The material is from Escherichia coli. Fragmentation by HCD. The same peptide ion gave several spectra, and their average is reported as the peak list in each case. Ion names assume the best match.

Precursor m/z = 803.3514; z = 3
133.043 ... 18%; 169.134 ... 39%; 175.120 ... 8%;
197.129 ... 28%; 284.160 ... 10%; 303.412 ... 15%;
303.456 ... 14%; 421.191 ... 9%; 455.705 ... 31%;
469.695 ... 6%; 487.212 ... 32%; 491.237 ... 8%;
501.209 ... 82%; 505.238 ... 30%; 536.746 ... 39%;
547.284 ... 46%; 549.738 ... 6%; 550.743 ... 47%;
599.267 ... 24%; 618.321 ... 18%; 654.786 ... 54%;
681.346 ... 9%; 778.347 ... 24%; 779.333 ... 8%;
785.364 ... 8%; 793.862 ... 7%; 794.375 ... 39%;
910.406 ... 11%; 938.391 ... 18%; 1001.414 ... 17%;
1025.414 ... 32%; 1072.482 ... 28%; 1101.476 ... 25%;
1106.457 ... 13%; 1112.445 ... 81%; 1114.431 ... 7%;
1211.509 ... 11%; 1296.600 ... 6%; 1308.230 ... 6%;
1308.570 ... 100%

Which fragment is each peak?
133.043	imm. C(cam)
169.134	a2
175.120	y1
197.129	b2
284.160	int(PVS)
421.191	b7++
469.695	y8++
501.209	b8++
547.284	y5
550.743	b9++
599.267	b10++
618.321	y6
654.786	y12++
681.346	b6
778.347	y7
938.391	y8
1001.414	b8
1025.414	y9
1106.457	y19++
1112.445	y10
1211.509	y11
1296.600	b11
1308.570	y12

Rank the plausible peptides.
{"PVC(cam)RPAC(cam)C(cam)VPVSSC(cam)C(cam)APTSSR": "99%"}